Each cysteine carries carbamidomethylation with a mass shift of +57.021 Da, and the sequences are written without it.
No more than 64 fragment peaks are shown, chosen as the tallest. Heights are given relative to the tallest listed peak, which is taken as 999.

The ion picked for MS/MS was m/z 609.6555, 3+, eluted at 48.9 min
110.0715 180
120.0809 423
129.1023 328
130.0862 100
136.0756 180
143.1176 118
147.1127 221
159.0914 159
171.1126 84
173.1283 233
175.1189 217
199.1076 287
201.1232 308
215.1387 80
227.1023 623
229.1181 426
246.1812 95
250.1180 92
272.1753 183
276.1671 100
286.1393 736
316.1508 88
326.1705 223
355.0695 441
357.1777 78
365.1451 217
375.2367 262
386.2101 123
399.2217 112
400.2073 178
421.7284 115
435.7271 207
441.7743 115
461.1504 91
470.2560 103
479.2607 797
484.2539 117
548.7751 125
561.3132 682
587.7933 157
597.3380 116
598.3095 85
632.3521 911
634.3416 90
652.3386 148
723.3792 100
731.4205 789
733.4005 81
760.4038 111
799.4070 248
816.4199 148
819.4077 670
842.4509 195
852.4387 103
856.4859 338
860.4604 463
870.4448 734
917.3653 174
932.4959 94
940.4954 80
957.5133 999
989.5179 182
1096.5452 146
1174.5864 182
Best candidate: KTHVADFAPEVAWVTR [99%]
Modifications: none
Monoisotopic mass: 1825.9475 Da
Bond coverage: 10 of 15
Protein match: Bifunctional glutamate/proline--tRNA ligase (EPRS1, P07814)
Location: 1091-1106
Species: Homo sapiens
Neutral mass: 1825.945 Da
Residues the ladder does not order: K1-D6
Peaks accounted for: {"immonium H": 110.0715, "immonium F": 120.0809, "internal VA-CO": 143.1176, "immonium W": 159.0914, "internal VA": 171.1126, "internal VT-CO": 173.1283, "y1": 175.1189, "internal PE-CO": 199.1076, "internal VT": 201.1232, "internal PE": 227.1023, "internal EV": 229.1181, "y2": 276.1671, "internal VAD": 286.1393, "internal PEV": 326.1705, "y3": 375.2367, "b7++": 400.2073, "y7-H2O++": 421.7284, "b8++": 435.7271, "y8-H2O++": 470.2560, "y8++": 479.2607, "b9++": 484.2539, "b10++": 548.7751, "y4": 561.3132, "b11++": 598.3095, "y5": 632.3521, "b6": 652.3386, "y6": 731.4205, "b7": 799.4070, "y7-H2O": 842.4509, "b8-H2O": 852.4387, "y7": 860.4604, "b8": 870.4448, "y8-NH3": 940.4954, "y8": 957.5133, "b10": 1096.5452}

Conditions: Source organism: Homo sapiens. How were the ions fragmented? By HCD.